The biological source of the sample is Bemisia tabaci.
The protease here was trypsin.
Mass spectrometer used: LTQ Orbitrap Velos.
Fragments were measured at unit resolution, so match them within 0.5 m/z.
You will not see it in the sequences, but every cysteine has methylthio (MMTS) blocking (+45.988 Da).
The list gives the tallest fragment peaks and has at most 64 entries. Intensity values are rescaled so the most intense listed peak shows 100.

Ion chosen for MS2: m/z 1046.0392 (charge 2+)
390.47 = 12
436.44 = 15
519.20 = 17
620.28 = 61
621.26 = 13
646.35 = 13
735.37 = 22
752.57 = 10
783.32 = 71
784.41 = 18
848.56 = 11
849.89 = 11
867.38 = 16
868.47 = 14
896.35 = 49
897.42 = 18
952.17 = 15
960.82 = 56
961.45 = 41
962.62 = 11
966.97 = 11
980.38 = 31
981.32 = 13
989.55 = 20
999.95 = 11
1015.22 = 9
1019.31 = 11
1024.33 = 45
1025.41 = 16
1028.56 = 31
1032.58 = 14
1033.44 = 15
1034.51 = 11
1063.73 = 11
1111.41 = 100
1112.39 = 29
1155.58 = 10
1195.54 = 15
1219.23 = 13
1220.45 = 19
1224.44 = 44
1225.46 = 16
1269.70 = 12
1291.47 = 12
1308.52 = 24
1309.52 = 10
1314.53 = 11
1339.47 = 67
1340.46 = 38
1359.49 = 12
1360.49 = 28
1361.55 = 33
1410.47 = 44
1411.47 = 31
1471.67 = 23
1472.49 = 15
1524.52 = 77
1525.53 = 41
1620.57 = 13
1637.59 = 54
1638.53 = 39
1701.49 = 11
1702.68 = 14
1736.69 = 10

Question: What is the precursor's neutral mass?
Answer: Using (m/z − 1.00728) × 2, the mass is 2090.064 Da.

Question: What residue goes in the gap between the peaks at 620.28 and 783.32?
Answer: That is a gap of 163.04, so it matches tyrosine (Y) (residue mass 163.06).

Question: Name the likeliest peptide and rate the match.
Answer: IGPSVLNADLSQLYTESQR (confidence 0.99)

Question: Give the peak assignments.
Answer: 519.20 y4 | 620.28 y5 | 621.26 y5 isotope | 735.37 b8-NH3 | 783.32 y6 | 784.41 y6 isotope | 867.38 b9 | 896.35 y7 | 897.42 y7 isotope | 960.82 y17^2 | 980.38 b10 | 981.32 b10 isotope | 989.55 y18^2 | 1024.33 y8 | 1025.41 y8 isotope | 1111.41 y9 | 1112.39 y9 isotope | 1195.54 b12 | 1224.44 y10 | 1225.46 y10 isotope | 1291.47 b13-NH3 | 1308.52 b13 | 1309.52 b13 isotope | 1339.47 y11 | 1340.46 y11 isotope | 1410.47 y12 | 1411.47 y12 isotope | 1471.67 b14 | 1472.49 b14 isotope | 1524.52 y13 | 1525.53 y13 isotope | 1637.59 y14 | 1638.53 y14 isotope | 1736.69 y15

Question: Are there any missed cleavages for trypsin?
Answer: Missed sites: 0.